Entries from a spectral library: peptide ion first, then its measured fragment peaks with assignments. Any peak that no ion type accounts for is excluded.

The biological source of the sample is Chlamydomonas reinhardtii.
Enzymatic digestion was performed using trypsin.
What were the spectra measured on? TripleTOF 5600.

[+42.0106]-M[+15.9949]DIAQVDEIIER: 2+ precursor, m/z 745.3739
305.0803: I = 100 [b2+]
1072.5653: I = 67 [y9+]
190.0518: I = 47 [b1+]
418.1646: I = 40 [b3+]
873.4784: I = 33 [y7+]
390.1699: I = 27 [a3+]
417.2382: I = 27 [y3+]
659.3693: I = 27 [y5+]
175.1168: I = 20 [y1+]
774.3948: I = 20 [y6+]
1001.5204: I = 20 [y8+]
Confidence: almost certain, 99%